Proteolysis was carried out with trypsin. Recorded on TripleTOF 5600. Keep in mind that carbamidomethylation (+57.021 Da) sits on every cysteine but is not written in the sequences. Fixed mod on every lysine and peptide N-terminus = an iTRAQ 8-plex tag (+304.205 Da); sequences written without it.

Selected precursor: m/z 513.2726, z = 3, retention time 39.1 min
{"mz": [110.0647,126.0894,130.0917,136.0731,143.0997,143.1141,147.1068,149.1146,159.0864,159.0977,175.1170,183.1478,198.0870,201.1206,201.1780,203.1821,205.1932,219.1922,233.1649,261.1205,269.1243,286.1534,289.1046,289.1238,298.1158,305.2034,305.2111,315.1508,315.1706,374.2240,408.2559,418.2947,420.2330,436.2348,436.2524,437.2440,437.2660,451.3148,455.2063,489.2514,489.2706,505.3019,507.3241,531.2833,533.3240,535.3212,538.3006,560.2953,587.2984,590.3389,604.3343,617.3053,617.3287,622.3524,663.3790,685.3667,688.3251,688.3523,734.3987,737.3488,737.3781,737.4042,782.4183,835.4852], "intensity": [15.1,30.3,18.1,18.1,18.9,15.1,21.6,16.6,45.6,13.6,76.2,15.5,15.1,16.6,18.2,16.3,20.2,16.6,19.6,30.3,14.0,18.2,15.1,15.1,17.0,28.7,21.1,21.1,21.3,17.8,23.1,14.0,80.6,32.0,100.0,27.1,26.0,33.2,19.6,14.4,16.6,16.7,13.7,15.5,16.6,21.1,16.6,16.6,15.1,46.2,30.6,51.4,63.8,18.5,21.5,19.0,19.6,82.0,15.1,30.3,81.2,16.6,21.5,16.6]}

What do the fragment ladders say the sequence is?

The precursor appears at m/z 513.2726 with charge 3+; its neutral mass is 1536.796 Da.

y series | from C-terminus | start H2O + H+ (19.018):
y1 175.1170: +156.0992 = R
y3 489.2514: +314.1344 = maybe Q + W; order not shown
y4 560.2953: +71.0439 = A
y? 688.3523: +128.0570 = maybe Q, or A + G; order not shown
Whole peptide (MH+) minus the last y ion: 849.45 = a gap that this step does not resolve

b series read N-terminus first; origin at a proton (1.007):
b1 436.2524: +435.2451 = M with the terminal +304.21
b2 535.3212: +99.0688 = V
b3 622.3524: +87.0312 = S
b4 737.3781: +115.0257 = D

From b 737.3781, y 688.3523 and the neutral mass: 113.08 = L/I

These singly charged ions give only part of the sequence: MVSDL[gap 128.0570]A[gap 314.1344]R. Any L could be I.

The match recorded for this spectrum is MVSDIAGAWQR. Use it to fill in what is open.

128.0570: AG, 128.059 by calculation
314.1344: WQ, 314.138 by calculation
Calculated mass 1536.803 Da; observed 1536.796 Da.

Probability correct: 0.99
Interpreted peaks: y1+ (175.1170) | y3+ (489.2514) | y4+ (560.2953) | y6+ (688.3523) | b1+ (436.2524) | b2+ (535.3212) | b3+ (622.3524) | b4+ (737.3781) | y2-NH3+ (286.1534) | a1+ (408.2559) | a2+ (507.3241) | cleaved tag (305.2111)